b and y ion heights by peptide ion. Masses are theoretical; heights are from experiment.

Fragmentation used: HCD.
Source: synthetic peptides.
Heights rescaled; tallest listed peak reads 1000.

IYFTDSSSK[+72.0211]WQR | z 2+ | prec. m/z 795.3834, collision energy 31
{175.119, 354} "y1"
{277.155, 1000} "b2"
{303.178, 148} "y2"
{424.223, 111} "b3"
{432.222, 14} "y6^2+"
{489.257, 286} "y3"
{525.271, 50} "b4"
{583.775, 35} "y9^2+"
{640.298, 18} "b5"
{657.310, 42} "y10^2+"
{689.373, 104} "y4"
{727.330, 7} "b6"
{738.841, 4} "y11^2+"
{776.405, 271} "y5"
{863.437, 279} "y6"
{950.469, 567} "y7"
{1065.496, 561} "y8"
{1101.510, 5} "b9"
{1166.544, 808} "y9"
{1313.612, 828} "y10"
{1476.675, 97} "y11"

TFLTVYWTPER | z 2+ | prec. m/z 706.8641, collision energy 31
{175.119, 872} "y1"
{249.123, 1000} "b2"
{304.162, 30} "y2"
{344.674, 13} "y5^2+"
{362.207, 130} "b3"
{401.214, 169} "y3"
{426.206, 103} "y6^2+"
{502.262, 353} "y4"
{688.341, 346} "y5"
{851.405, 589} "y6"
{950.473, 296} "y7"
{1051.521, 463} "y8"
{1164.605, 359} "y9"

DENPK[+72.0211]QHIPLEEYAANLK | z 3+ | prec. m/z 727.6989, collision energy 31
{147.113, 941} "y1"
{245.077, 583} "b2"
{260.197, 57} "y2"
{340.192, 58} "y6^2+"
{359.120, 221} "b3"
{445.277, 94} "y4"
{469.235, 62} "y8^2+"
{516.314, 196} "y5"
{574.303, 62} "y10^2+"
{679.377, 275} "y6"
{699.375, 63} "y12^2+"
{808.420, 1000} "y7"
{833.391, 41} "b13^2+"
{863.462, 27} "y14^2+"
{911.989, 176} "y15^2+"
{937.463, 211} "y8"
{969.010, 27} "y16^2+"
{1033.531, 24} "y17^2+"
{1034.490, 89} "b8"
{1147.599, 305} "y10"
{1260.683, 43} "y11"
{1397.742, 22} "y12"
{1725.917, 29} "y14"

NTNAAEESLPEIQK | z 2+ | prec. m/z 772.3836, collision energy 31
{147.113, 182} "y1"
{216.098, 616} "b2"
{275.171, 167} "y2"
{388.255, 63} "y3"
{401.178, 449} "b4"
{472.215, 186} "b5"
{517.298, 12} "y4"
{614.351, 1000} "y5"
{727.435, 67} "y6"
{814.467, 284} "y7"
{943.509, 84} "y8"
{1072.552, 252} "y9"
{1143.589, 220} "y10"
{1214.626, 73} "y11"
{1328.669, 22} "y12"

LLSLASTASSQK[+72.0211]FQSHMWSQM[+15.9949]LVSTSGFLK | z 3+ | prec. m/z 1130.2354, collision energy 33
{147.113, 235} "y1"
{227.175, 358} "b2"
{260.197, 96} "y2"
{314.207, 1000} "b3"
{407.265, 127} "y3"
{427.292, 365} "b4"
{739.398, 116} "y7"
{927.948, 100} "y16^2+"
{931.509, 303} "b10"
{1098.586, 161} "y10"
{1352.149, 409} "y23^2+"
{1538.249, 188} "y27^2+"

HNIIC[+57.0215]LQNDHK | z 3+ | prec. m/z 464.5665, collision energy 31
{142.589, 4} "y2^2+"
{147.113, 399} "y1"
{239.642, 106} "b4^2+"
{252.109, 452} "b2"
{257.124, 29} "y4^2+"
{284.172, 559} "y2"
{319.658, 111} "b5^2+"
{321.154, 51} "y5^2+"
{365.193, 885} "b3"
{377.696, 56} "y6^2+"
{399.199, 88} "y3"
{457.711, 71} "y7^2+"
{478.277, 1000} "b4"
{497.250, 5} "b8^2+"
{513.242, 386} "y4"
{514.253, 129} "y8^2+"
{554.764, 3} "b9^2+"
{570.795, 45} "y9^2+"
{623.293, 199} "b10^2+"
{627.817, 22} "y10^2+"
{638.308, 426} "b5"
{641.300, 460} "y5"
{751.392, 117} "b6"
{754.384, 311} "y6"
{879.451, 4} "b7"
{914.415, 117} "y7"
{993.493, 4} "b8"
{1027.499, 44} "y8"
{1108.520, 15} "b9"